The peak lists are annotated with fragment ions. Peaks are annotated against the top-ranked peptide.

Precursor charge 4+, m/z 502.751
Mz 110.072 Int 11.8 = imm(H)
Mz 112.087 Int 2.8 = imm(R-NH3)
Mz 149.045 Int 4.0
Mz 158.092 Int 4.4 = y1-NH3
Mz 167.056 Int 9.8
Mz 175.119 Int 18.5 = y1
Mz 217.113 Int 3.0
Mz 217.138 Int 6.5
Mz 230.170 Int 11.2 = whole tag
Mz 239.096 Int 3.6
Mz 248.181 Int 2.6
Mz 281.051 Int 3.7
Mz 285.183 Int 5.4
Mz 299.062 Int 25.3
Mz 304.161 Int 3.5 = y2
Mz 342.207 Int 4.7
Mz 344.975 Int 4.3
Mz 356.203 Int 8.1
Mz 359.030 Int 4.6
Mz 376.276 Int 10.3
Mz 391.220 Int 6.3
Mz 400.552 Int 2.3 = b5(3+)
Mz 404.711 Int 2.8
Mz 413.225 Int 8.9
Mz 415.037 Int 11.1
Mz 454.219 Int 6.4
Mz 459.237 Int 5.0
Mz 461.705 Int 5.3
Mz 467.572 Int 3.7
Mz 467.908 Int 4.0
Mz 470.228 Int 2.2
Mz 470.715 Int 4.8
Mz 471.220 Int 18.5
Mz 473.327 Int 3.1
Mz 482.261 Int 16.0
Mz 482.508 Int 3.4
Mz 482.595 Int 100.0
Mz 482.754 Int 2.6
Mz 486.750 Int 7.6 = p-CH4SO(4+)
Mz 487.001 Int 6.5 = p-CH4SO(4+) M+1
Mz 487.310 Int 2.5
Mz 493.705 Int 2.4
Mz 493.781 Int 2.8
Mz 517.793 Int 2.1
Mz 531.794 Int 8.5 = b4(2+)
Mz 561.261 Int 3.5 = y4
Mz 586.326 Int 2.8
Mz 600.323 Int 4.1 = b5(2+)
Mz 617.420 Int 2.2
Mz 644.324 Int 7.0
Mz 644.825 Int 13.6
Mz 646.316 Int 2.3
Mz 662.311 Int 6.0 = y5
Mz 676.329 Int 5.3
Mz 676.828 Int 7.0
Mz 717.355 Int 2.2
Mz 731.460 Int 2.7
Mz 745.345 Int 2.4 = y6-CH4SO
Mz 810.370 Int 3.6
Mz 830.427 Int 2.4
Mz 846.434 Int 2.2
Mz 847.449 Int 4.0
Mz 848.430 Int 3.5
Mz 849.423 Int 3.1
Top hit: [TMT6plex]-EK[TMT6plex]WC[Carbamidomethyl]HM[Oxidation]TQEER [high, 90%]
Theoretical neutral mass: 2006.9708 Da
Share of listed intensity explained: 20%
Backbone bonds with an ion: 6 of 10
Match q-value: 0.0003
Protein: SBF1/SBF2 domain-containing protein (6430548M08Rikl, A6IZL7)
Protein's organism: Rattus norvegicus

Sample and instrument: Taxonomy: Rattus norvegicus. Conditions of this sample: material: adenohypophysis; multiplexed conditions: negative control and GnRH (gonadorelin) treated. Peptides were produced with trypsin as the protease. Precursors were fragmented using HCD; instrument: Q Exactive HF.